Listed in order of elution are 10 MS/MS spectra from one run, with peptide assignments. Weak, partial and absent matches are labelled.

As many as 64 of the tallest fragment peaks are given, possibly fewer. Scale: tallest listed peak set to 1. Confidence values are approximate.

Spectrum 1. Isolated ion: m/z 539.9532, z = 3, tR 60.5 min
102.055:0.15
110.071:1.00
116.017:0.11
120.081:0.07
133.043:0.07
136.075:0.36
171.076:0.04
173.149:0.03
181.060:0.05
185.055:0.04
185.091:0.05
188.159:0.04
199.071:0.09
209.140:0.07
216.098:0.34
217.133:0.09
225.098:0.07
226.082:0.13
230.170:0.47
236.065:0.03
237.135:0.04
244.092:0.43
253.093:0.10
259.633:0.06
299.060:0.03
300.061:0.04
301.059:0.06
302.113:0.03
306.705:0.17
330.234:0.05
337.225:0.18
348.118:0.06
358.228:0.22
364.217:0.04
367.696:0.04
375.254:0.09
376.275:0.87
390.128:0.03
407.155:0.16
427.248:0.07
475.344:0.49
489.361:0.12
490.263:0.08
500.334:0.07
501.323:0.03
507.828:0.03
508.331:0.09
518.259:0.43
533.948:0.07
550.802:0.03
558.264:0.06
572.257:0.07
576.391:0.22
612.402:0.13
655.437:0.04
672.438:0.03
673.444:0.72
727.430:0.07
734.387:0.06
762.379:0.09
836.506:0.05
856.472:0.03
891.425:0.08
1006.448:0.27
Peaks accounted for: 376.275 (y(1)); 475.344 (y(2)); 612.402 (y(3)); 306.705 (y(3)++); 727.430 (y(4)); 364.217 (y(4)++); 856.472 (y(5)); 550.802 (y(7)++); 358.228 (b(1)); 518.259 (b(2)); 762.379 (b(4)); 891.425 (b(5)); 1006.448 (b(6)); 572.257 (b(7)++); 330.234 (a(1)); 490.263 (a(2)); 734.387 (a(4)); 533.948 (prec-H2O+++); 209.140 (internal HV-CO); 225.098 (internal DH-CO); 237.135 (internal HV); 253.093 (internal DH); 102.055 (imm. E); 110.071 (imm. H); 120.081 (imm. F); 133.043 (imm. C(cam)); 230.170 (intact tag)
Suggested sequence: (+229.16)-QC(+57.02)PFEDHVK(+229.16), 99%
Elemental formula: C66[13C]8H114N16[15N]2O20S
Calculated monoisotopic mass: 1616.8387 Da
Precursor error: -0.5 ppm

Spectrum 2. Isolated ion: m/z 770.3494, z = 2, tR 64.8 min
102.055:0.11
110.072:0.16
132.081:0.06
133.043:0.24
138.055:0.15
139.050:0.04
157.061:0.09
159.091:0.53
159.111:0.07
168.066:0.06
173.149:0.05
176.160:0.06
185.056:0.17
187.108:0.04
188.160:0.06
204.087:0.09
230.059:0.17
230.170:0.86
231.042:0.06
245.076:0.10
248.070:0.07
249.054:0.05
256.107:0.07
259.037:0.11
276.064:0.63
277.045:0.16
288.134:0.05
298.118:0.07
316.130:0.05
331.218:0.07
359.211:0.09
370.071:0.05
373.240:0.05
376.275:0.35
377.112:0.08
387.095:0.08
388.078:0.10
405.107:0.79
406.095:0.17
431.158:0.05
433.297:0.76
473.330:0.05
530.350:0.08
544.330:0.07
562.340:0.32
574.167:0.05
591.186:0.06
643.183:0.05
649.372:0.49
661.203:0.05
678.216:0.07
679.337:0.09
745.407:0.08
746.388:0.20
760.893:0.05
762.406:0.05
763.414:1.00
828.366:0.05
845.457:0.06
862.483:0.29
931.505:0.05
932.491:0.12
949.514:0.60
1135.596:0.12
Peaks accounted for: 376.275 (y(1)); 433.297 (y(2)); 562.340 (y(3)); 649.372 (y(4)); 763.414 (y(5)); 862.483 (y(6)); 949.514 (y(7)); 1135.596 (y(8)); 276.064 (b(2)); 405.107 (b(3)); 591.186 (b(4)); 678.216 (b(5)); 544.330 (y(3)-H2O); 745.407 (y(5)-H2O); 746.388 (y(5)-NH3); 845.457 (y(6)-NH3); 931.505 (y(7)-H2O); 932.491 (y(7)-NH3); 387.095 (b(3)-H2O); 133.043 (a(1)); 248.070 (a(2)); 377.112 (a(3)); 159.111 (internal SV-CO); 187.108 (internal SV); 245.076 (internal DE); 288.134 (internal EW-CO); 298.118 (internal EW-H2O); 316.130 (internal EW); 431.158 (internal DEW); 102.055 (imm. E); 159.091 (imm. W); 230.170 (intact tag)
Suggested sequence: C(+57.02)DEWSVNSEGK(+229.16), 99%
Elemental formula: C61[13C]4H99N16[15N]O24S
Calculated monoisotopic mass: 1538.6874 Da
Precursor error: -2.1 ppm

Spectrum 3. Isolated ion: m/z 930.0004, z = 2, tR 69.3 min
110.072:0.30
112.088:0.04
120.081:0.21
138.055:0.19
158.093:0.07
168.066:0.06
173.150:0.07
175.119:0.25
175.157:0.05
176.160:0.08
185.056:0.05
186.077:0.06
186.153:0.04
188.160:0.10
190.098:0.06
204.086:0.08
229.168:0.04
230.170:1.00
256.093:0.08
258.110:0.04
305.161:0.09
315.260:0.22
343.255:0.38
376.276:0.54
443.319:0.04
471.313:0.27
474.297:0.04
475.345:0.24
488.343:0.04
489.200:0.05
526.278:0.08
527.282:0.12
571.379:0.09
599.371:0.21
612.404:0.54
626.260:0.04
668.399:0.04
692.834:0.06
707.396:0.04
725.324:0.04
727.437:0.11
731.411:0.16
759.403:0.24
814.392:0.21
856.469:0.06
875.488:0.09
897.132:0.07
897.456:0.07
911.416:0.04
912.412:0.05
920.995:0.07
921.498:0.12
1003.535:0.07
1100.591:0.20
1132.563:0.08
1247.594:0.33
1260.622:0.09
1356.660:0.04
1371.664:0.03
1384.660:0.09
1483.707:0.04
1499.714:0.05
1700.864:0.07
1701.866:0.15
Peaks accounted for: 376.276 (y(1)); 475.345 (y(2)); 612.404 (y(3)); 727.437 (y(4)); 1100.591 (y(7)); 1260.622 (y(8)); 343.255 (b(1)); 471.313 (b(2)); 599.371 (b(3)); 759.403 (b(4)); 856.469 (b(5)); 1003.535 (b(6)); 1132.563 (b(7)); 1247.594 (b(8)); 1384.660 (b(9)); 692.834 (b(9)++); 1483.707 (b(10)); 1371.664 (y(9)-NH3); 1499.714 (y(10)-NH3); 315.260 (a(1)); 443.319 (a(2)); 571.379 (a(3)); 731.411 (a(4)); 1356.660 (a(9)); 920.995 (prec-H2O++); 921.498 (prec-NH3++); 489.200 (internal PFED); 626.260 (internal PFEDH); 725.324 (internal PFEDHV); 110.072 (imm. H); 120.081 (imm. F); 230.170 (intact tag)
Suggested sequence: (+229.16)-LQQC(+57.02)PFEDHVK(+229.16), 99%
Elemental formula: C77[13C]8H133N19[15N]2O23S
Calculated monoisotopic mass: 1857.9813 Da
Precursor error: +2.7 ppm

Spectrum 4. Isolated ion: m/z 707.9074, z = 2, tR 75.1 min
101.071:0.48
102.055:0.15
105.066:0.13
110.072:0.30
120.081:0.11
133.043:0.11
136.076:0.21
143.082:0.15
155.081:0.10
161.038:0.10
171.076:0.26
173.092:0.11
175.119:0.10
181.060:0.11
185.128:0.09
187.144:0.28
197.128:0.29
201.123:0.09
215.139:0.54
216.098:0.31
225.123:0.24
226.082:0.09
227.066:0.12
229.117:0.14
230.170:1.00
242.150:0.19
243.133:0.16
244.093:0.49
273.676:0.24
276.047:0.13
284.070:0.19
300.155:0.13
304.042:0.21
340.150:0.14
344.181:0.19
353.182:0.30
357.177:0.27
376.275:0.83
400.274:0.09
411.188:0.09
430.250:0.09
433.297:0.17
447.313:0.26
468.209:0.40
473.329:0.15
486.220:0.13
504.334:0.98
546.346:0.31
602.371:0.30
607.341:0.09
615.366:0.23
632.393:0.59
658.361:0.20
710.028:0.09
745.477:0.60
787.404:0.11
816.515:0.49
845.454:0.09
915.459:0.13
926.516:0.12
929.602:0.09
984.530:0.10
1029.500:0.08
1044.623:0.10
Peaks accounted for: 376.275 (y(1)); 447.313 (y(2)); 504.334 (y(3)); 632.393 (y(4)); 745.477 (y(5)); 816.515 (y(6)); 929.602 (y(7)); 1044.623 (y(8)); 243.133 (b(2)); 486.220 (b(4)); 615.366 (y(4)-NH3); 225.123 (b(2)-H2O); 353.182 (b(3)-H2O); 468.209 (b(4)-H2O); 102.055 (a(1)); 215.139 (a(2)); 185.128 (internal LA); 201.123 (internal DL-CO); 216.098 (internal QD-CO); 229.117 (internal DL); 242.150 (internal LQ); 244.093 (internal QD); 300.155 (internal DLA); 357.177 (internal LQD); 101.071 (imm. Q); 230.170 (intact tag)
Suggested sequence: ELQDLALQGAK(+229.16), 99%
Elemental formula: C59[13C]4H108N15[15N]O20
Calculated monoisotopic mass: 1413.8030 Da
Precursor error: -2.0 ppm

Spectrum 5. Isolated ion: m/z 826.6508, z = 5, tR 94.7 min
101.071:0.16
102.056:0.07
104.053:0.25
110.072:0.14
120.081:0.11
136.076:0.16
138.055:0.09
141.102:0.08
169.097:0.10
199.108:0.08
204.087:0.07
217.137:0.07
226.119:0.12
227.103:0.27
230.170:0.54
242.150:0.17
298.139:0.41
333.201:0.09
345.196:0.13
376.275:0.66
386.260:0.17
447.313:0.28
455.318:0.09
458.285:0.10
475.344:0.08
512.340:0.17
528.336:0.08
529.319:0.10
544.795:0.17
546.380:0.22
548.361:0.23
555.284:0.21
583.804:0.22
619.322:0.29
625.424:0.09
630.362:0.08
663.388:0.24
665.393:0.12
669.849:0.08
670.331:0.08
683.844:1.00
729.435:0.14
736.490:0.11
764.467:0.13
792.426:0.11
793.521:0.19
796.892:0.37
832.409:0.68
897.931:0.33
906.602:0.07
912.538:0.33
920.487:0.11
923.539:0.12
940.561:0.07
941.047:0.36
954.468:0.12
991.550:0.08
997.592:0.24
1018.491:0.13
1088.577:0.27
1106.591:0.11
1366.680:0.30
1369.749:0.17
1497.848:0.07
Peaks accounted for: 376.275 (y(1)); 447.313 (y(2)); 548.361 (y(3)); 663.388 (y(4)); 792.426 (y(5)); 920.487 (y(7)); 1088.577 (y(9)); 544.795 (y(9)++); 1369.749 (y(12)); 912.538 (y(14)++); 941.047 (y(15)++); 997.592 (y(16)++); 528.336 (b(3)); 665.393 (b(4)); 333.201 (b(4)++); 764.467 (b(5)); 583.804 (b(9)++); 619.322 (b(10)++); 1366.680 (b(11)); 683.844 (b(11)++); 796.892 (b(13)++); 832.409 (b(14)++); 897.931 (b(15)++); 954.468 (b(16)++); 1018.491 (b(17)++); 141.102 (internal PA-CO); 169.097 (internal PA); 199.108 (internal EP-CO); 226.119 (internal PAG); 227.103 (internal EP); 242.150 (internal LQ); 298.139 (internal AEP); 455.318 (internal PK(+229.16)); 512.340 (internal GPK(+229.16)); 625.424 (internal LGPK(+229.16)); 736.490 (internal PK(+229.16)PAL); 101.071 (imm. Q); 102.056 (imm. E); 104.053 (imm. M); 110.072 (imm. H); 230.170 (intact tag)
Suggested sequence: (+229.16)-AQVHVSEEGAEPEAMLQVLGPK(+229.16)PALPAGAEDTAK(+229.16) selected as M+1, 99%
Elemental formula: C173[13C]12H302N43[15N]3O57S
Calculated monoisotopic mass: 4127.2181 Da

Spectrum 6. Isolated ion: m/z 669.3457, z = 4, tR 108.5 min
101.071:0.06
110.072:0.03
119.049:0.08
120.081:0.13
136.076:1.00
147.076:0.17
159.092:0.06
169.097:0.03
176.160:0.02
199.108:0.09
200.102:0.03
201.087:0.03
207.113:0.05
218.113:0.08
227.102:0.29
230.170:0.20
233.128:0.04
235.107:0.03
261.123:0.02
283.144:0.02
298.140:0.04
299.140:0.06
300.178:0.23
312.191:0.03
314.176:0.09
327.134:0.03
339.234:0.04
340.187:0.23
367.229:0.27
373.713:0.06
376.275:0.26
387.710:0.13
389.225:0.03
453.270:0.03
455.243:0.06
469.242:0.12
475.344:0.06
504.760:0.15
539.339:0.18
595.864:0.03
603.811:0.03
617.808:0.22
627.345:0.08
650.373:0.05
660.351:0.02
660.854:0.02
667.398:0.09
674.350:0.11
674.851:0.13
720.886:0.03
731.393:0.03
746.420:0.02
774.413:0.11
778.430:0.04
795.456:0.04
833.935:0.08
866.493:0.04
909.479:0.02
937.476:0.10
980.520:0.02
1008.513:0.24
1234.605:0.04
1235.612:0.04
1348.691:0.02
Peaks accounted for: -
Suggested sequence: no reliable match

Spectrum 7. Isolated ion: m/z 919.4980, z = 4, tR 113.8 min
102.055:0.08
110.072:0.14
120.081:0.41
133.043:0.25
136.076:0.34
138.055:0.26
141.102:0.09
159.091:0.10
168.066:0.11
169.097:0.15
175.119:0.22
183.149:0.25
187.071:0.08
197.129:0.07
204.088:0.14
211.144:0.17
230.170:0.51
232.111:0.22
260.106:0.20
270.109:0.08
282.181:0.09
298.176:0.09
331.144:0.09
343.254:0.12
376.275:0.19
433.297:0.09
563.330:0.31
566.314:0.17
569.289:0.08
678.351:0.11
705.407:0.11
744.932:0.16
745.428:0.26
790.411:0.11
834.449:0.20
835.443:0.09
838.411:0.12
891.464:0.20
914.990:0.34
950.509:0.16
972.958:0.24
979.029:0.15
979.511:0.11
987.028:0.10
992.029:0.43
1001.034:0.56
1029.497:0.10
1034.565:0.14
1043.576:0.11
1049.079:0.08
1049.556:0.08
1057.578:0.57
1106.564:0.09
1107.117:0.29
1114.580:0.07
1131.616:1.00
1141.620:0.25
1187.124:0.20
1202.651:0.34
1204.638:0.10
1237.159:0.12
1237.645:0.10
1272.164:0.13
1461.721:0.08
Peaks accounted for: 175.119 (y(1)); 563.330 (y(4)); 678.351 (y(5)); 834.449 (y(7)); 1034.565 (y(9)); 1131.616 (y(10)); 566.314 (y(10)++); 1202.651 (y(11)); 343.254 (b(1)); 705.407 (b(4)); 891.464 (b(6)); 1049.556 (b(8)); 1106.564 (b(9)); 744.932 (b(12)++); 914.990 (b(16)++); 950.509 (b(17)++); 1001.034 (b(18)++); 1057.578 (b(19)++); 1107.117 (b(20)++); 1187.124 (b(21)++); 1272.164 (b(23)++); 1114.580 (y(10)-NH3); 992.029 (b(18)-H2O++); 141.102 (internal AP-CO); 169.097 (internal AP); 183.149 (internal PL-CO); 187.071 (internal GE); 211.144 (internal PL); 232.111 (internal VC(+57.02)-CO); 260.106 (internal VC(+57.02)); 282.181 (internal APL); 298.176 (internal PLS); 331.144 (internal C(+57.02)VA); 102.055 (imm. E); 120.081 (imm. F); 133.043 (imm. C(cam)); 230.170 (intact tag); 745.428 (b(12)++ M+1)
Suggested sequence: (+229.16)-LSFQGESAGLLRPGADATLVC(+57.02)VAPLSGVDFQLR selected as M+1, 99%
Elemental formula: C160[13C]4H266N43[15N]O49S
Calculated monoisotopic mass: 3672.9501 Da

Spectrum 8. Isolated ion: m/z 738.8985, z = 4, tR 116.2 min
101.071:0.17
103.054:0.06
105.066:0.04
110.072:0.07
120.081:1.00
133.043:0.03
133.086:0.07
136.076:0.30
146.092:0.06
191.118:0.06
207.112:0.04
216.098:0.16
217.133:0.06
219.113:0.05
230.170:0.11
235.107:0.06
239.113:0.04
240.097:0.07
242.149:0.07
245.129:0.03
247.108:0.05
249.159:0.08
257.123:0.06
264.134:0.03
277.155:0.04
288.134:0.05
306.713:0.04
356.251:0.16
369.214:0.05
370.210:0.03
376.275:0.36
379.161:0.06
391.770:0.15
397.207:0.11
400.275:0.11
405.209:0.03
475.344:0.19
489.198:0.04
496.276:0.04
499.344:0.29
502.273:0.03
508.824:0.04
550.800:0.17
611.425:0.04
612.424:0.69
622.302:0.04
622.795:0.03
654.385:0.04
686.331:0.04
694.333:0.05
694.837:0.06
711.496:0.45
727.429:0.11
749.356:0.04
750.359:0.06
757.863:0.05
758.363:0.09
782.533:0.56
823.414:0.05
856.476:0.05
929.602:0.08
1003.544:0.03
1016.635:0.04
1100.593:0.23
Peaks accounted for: -
Suggested sequence: no confident match

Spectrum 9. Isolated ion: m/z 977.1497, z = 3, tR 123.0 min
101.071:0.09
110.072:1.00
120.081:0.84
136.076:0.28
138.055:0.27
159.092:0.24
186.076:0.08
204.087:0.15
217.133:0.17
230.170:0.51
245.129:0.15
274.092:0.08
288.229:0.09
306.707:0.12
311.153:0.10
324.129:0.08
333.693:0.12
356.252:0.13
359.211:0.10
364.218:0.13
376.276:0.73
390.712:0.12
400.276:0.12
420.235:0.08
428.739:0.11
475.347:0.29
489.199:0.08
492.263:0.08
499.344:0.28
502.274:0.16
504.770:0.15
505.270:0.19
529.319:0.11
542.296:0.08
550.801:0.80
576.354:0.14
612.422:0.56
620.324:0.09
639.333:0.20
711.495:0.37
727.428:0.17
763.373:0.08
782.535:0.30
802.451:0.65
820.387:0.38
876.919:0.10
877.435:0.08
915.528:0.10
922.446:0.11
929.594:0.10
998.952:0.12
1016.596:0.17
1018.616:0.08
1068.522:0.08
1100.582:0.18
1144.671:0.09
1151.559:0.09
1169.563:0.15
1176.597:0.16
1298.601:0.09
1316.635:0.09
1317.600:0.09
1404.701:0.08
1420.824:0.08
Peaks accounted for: 376.276 (y(1)); 576.354 (y(3)); 802.451 (y(5)); 915.528 (y(6)); 1016.596 (y(7)); 1176.597 (y(8)); 1404.701 (y(10)); 359.211 (b(1)); 620.324 (b(3)); 1068.522 (b(7)); 1169.563 (b(8)); 1316.635 (b(9)); 820.387 (b(12)++); 876.919 (b(13)++); 922.446 (y(14)-NH3++); 1151.559 (b(8)-H2O); 1298.601 (b(9)-H2O); 998.952 (b(15)-NH3++); 324.129 (internal HAD); 110.072 (imm. H); 120.081 (imm. F); 230.170 (intact tag)
Suggested sequence: (+229.16)-EFNAETFTFHADLC(+57.02)TLPEAEK(+229.16) selected as M+1, 85%; else another sequence or form, 15%
Elemental formula: C126[13C]8H200N28[15N]2O41S
Calculated monoisotopic mass: 2927.4417 Da

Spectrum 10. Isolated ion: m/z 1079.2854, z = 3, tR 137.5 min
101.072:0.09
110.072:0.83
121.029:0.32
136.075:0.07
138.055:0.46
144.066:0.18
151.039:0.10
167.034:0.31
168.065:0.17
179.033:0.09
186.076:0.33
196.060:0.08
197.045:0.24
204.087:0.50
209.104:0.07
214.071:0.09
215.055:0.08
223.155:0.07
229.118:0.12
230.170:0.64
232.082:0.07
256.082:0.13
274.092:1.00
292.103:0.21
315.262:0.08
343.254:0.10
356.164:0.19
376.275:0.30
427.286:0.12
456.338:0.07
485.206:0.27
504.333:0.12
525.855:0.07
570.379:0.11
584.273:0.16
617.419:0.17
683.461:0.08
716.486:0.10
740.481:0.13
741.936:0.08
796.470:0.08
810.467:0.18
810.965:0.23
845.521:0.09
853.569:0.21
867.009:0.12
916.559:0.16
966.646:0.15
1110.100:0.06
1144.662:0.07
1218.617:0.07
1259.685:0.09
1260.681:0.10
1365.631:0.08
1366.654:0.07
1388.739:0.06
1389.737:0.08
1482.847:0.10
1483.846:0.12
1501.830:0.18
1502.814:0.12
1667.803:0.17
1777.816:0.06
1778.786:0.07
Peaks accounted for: 376.275 (y(1)); 504.333 (y(2)); 617.419 (y(3)); 716.486 (y(4)); 845.521 (y(5)); 916.559 (y(6)); 1144.662 (y(8)); 1259.685 (y(9)); 1388.739 (y(10)); 1501.830 (y(11)); 1389.737 (y(23)++); 343.254 (b(1)); 456.338 (b(2)); 570.379 (b(3)); 683.461 (b(4)); 740.481 (b(5)); 853.569 (b(6)); 966.646 (b(7)); 1482.847 (b(12)); 810.467 (b(13)++); 867.009 (b(14)++); 1110.100 (b(18)++); 1483.846 (y(11)-H2O); 315.262 (a(1)); 101.072 (imm. Q); 110.072 (imm. H); 230.170 (intact tag); 810.965 (b(13)++ M+1); 1260.681 (y(9) M+1)
Suggested sequence: (+229.16)-LLNLGLITESQAHILEDEVAEVLQK(+229.16) selected as M+2, 99%
Elemental formula: C139[13C]8H247N33[15N]2O45
Calculated monoisotopic mass: 3232.8324 Da

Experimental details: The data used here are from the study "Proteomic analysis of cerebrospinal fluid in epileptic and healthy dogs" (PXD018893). Organism of origin: Canis lupus familiaris. Cerebrospinal fluid proteomes of healthy dogs, dogs with idiopathic epilepsy with or without antiepileptic medication, and dogs with seizures due to structural brain abnormalities were compared. Individual samples were TMT-labelled and multiplexed with a pooled internal standard. Peptides were produced with trypsin as the protease. Instrument for these spectra: Q Exactive Plus.